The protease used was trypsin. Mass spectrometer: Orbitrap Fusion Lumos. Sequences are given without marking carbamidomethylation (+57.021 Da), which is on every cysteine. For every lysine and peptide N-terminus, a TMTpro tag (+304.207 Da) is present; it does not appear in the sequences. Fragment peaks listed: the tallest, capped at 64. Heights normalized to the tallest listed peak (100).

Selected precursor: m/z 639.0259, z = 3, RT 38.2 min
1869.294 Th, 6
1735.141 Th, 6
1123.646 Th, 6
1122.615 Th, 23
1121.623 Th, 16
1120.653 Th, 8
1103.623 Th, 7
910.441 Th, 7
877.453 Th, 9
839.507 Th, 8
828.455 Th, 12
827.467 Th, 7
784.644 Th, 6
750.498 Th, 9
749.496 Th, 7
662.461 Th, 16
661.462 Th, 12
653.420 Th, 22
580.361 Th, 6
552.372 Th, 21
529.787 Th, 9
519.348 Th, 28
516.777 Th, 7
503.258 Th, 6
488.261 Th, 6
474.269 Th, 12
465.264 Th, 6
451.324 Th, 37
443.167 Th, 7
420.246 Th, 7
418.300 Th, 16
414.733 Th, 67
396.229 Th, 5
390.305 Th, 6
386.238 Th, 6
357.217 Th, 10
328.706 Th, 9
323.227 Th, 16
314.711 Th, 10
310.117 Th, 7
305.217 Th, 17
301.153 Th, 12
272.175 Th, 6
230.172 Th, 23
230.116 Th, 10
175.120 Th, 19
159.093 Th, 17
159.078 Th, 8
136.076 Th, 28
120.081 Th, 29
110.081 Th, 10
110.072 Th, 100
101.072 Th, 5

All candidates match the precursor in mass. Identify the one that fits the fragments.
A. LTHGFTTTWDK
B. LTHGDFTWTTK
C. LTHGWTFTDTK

B, namely LTHGDFTWTTK. Number of matched b and y ions: 5 for A, 12 for B and 6 for C.

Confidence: 99%
Fragment annotation:
110.072,imm. H
414.733,b5++
451.324,y1
120.081,imm. F
519.348,b2
653.420,y3
552.372,y2
305.217,tag ion
159.093,imm. W
418.300,b1
828.455,b5
357.217,b4++
328.706,b3++
529.787,b7-H2O++
839.507,y4
310.117,int(HGD)
420.246,y4++
390.305,a1
488.261,b6++